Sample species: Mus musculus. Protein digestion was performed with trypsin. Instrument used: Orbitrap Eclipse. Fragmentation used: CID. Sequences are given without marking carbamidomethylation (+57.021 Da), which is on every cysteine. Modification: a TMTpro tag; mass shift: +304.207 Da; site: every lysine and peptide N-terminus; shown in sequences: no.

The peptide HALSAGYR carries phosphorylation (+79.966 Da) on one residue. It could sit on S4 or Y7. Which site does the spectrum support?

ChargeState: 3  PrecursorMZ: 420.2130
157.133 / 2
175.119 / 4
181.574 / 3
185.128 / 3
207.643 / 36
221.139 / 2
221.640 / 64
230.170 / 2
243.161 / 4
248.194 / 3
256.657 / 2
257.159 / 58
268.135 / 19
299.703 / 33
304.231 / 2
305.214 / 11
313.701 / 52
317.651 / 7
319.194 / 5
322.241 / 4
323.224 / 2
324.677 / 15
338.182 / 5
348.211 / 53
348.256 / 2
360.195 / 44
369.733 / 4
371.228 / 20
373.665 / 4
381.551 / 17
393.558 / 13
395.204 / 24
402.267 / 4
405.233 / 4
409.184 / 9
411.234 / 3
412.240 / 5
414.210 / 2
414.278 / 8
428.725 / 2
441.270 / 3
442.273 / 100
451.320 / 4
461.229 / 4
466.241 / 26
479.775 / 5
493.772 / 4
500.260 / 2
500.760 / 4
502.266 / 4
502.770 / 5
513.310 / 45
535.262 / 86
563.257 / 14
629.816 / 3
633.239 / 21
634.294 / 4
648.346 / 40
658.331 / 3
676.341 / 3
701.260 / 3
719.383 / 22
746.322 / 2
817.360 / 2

Checked against y2 at 338.182, y3 at 395.204 and y4 at 466.241: S4 fits, no fit for Y7. The modified site is S4, giving HALS(ph)AGYR.

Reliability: 99%
Fragment matches:
157.133 int AL-CO
175.119 y1
185.128 int AL
221.640 b1 2+
257.159 b2 2+
268.135 y5-H3PO4 2+
305.214 intact tag
313.701 b3 2+
324.677 y6-H3PO4 2+
338.182 y2
348.211 b4-H3PO4 2+
360.195 y7-H3PO4 2+
373.665 y6 2+
395.204 y3
409.184 y7 2+
412.240 b6-H3PO4 2+
414.210 precursor-H2O 3+
414.278 a1
442.273 b1
461.229 b6 2+
466.241 y4
493.772 b7-H3PO4 2+
513.310 b2
535.262 y5-H3PO4
629.816 precursor 2+
633.239 y5
648.346 y6-H3PO4
719.383 y7-H3PO4
746.322 y6
817.360 y7